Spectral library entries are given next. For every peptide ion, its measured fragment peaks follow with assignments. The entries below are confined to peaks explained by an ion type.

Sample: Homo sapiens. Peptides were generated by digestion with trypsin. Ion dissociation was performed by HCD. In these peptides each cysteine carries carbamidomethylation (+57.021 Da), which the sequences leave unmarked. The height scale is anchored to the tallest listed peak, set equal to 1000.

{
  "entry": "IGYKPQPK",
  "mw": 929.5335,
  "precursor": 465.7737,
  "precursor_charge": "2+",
  "ms2": [[129.102, 1000, "y1-H2O"], [130.086, 90, "y1-NH3"], [136.076, 482, "immonium Y"], [143.118, 88, "a2"], [147.112, 156, "y1"], [171.113, 141, "b2"], [226.118, 256, "internal PQ"], [226.154, 187, "y2-H2O"], [244.165, 755, "y2"], [290.677, 31, "y5-NH3++"], [292.165, 125, "internal YK"], [299.189, 72, "y5++"], [334.177, 43, "b3"], [335.684, 34, "b6-NH3++"], [349.187, 33, "internal GYK"], [354.214, 107, "y3-H2O"], [355.195, 47, "y3-NH3"], [380.720, 79, "y6++"], [409.231, 635, "y7++"], [469.276, 945, "y4"], [597.371, 280, "y5"], [687.382, 156, "b6"], [760.434, 182, "y6"], [800.430, 67, "y7-NH3"], [817.455, 760, "y7"]]
}
P(correct): 99%

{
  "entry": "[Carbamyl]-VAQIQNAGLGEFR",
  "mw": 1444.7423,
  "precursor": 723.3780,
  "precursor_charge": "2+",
  "ms2": [[143.081, 231, "b1"], [143.117, 40, "internal GL-CO"], [171.113, 68, "internal GL"], [175.119, 138, "y1"], [200.103, 308, "internal AQ"], [214.119, 195, "b2"], [214.154, 44, "internal QI-CO"], [242.150, 80, "internal QI"], [299.171, 156, "internal AGLG"], [313.187, 50, "internal AQI"], [322.187, 190, "y2"], [342.176, 371, "b3"], [451.229, 43, "y3"], [455.260, 110, "b4"], [508.252, 252, "y4"], [607.813, 103, "y11-H2O++"], [621.329, 91, "y5"], [678.356, 411, "y6"], [749.394, 302, "y7"], [863.436, 602, "y8"], [973.479, 87, "y9-H2O"], [974.467, 231, "y9-NH3"], [991.494, 1000, "y9"], [1104.578, 556, "y10"], [1215.603, 48, "y11-NH3"], [1232.642, 85, "y11"], [1303.678, 112, "y12"]]
}
P(correct): 99%